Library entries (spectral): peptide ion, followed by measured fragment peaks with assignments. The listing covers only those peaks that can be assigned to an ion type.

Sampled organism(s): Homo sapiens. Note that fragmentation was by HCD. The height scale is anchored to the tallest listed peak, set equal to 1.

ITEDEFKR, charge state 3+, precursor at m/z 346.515
694.3564 : 1.000 "y5+"
175.1202 : 0.589 "y1+"
203.1041 : 0.521 "internal-TE-CO"
450.2855 : 0.432 "y3+"
579.3288 : 0.384 "y4+"
231.0984 : 0.211 "internal-TE"
303.2157 : 0.200 "y2+"
403.1980 : 0.196 "y6-H2O++"
120.0819 : 0.178 "imm(F)"
823.4006 : 0.136 "y6+"
281.1629 : 0.122 "y4-H2O++"
462.7286 : 0.103 "y7++"
245.0783 : 0.085 "internal-ED"
227.0676 : 0.080 "internal-ED-H2O"
187.1454 : 0.077 "a2+"
213.0889 : 0.075 "internal-TE-H2O"
225.6467 : 0.069 "y3++"
677.3337 : 0.062 "y5-NH3+"
286.1895 : 0.058 "y2-NH3+"
561.3188 : 0.058 "y4-H2O+"
676.3459 : 0.058 "y5-H2O+"
158.0934 : 0.047 "y1-NH3+"
805.3832 : 0.042 "y6-H2O+"
276.1719 : 0.042 "internal-FK"
433.2588 : 0.042 "y3-NH3+"
217.0832 : 0.039 "internal-ED-CO"
412.2028 : 0.030 "y6++"
215.1401 : 0.027 "b2+"
112.0876 : 0.027 "imm(R-NH3)"
453.7212 : 0.022 "y7-H2O++"
157.1091 : 0.018 "y1-H2O+"
475.1700 : 0.018 "internal-TEDE"
Chance of being right: 99%

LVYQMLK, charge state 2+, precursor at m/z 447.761
682.3621 : 1.000 "y5+"
185.1658 : 0.999 "a2+"
292.1303 : 0.738 "internal-YQ"
423.1713 : 0.342 "internal-YQM"
391.2393 : 0.331 "y3+"
136.0763 : 0.242 "imm(Y)"
781.4316 : 0.238 "y6+"
213.1608 : 0.182 "b2+"
260.1981 : 0.160 "y2+"
147.1135 : 0.139 "y1+"
519.2983 : 0.102 "y4+"
502.2733 : 0.099 "y4-NH3+"
391.1973 : 0.088 "internal-VYQ"
536.2571 : 0.072 "internal-YQML"
129.1028 : 0.070 "y1-H2O+"
130.0871 : 0.069 "y1-NH3+"
501.2879 : 0.050 "y4-H2O+"
373.1912 : 0.043 "internal-QML"
260.1071 : 0.042 "internal-QM"
217.1376 : 0.041 "internal-ML-CO"
263.1402 : 0.033 "internal-VY"
245.1326 : 0.032 "internal-ML"
235.1446 : 0.029 "internal-VY-CO"
242.1873 : 0.028 "y2-H2O+"
522.2439 : 0.025 "internal-VYQM"
Chance of being right: 99%

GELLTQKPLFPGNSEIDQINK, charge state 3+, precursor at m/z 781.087
607.8015 : 1.000 "y11++"
1214.5933 : 0.908 "y11+"
300.1542 : 0.726 "b3+"
1127.6362 : 0.508 "b10+"
187.0713 : 0.476 "b2+"
261.1548 : 0.361 "y2+"
486.3016 : 0.354 "internal-KPLF"
965.0051 : 0.350 "y17++"
1117.5432 : 0.303 "y10+"
358.2108 : 0.267 "internal-PLF"
1060.5247 : 0.257 "y9+"
617.3246 : 0.250 "y5+"
1571.8027 : 0.245 "y14+"
730.4049 : 0.221 "y6+"
502.2951 : 0.210 "y4+"
859.4374 : 0.124 "y7+"
980.5816 : 0.109 "b9+"
269.1233 : 0.107 "internal-PGN"
272.1588 : 0.099 "a3+"
946.4707 : 0.091 "y8+"
Chance of being right: 99%

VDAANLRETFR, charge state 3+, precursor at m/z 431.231
539.2935 : 1.000 "y9++"
596.8066 : 0.707 "y10++"
175.1189 : 0.224 "y1+"
215.1025 : 0.131 "b2+"
187.1077 : 0.117 "a2+"
503.7744 : 0.113 "y8++"
423.2350 : 0.102 "y3+"
552.2786 : 0.095 "y4+"
691.3525 : 0.094 "y5-NH3+"
587.8052 : 0.084 "y10-H2O++"
187.0714 : 0.083 "internal-DA"
588.2986 : 0.074 "y10-NH3++"
918.4799 : 0.072 "y7-NH3+"
159.0767 : 0.068 "internal-DA-CO"
120.0809 : 0.059 "imm(F)"
804.4333 : 0.058 "y6-NH3+"
468.2594 : 0.057 "y7++"
530.7817 : 0.057 "y9-NH3++"
158.0926 : 0.057 "y1-NH3+"
115.0869 : 0.049 "internal-AA-CO"
322.1883 : 0.039 "y2+"
989.5117 : 0.038 "y8-NH3+"
411.2347 : 0.034 "y6++"
257.1243 : 0.033 "internal-AAN"
258.1082 : 0.027 "internal-DAA"
495.2621 : 0.027 "y8-NH3++"
459.7445 : 0.025 "y7-NH3++"
186.0872 : 0.025 "internal-AN"
143.0814 : 0.024 "internal-AA"
305.1614 : 0.024 "y2-NH3+"
534.2683 : 0.023 "y4-H2O+"
112.0875 : 0.022 "imm(R-NH3)"
Chance of being right: 99%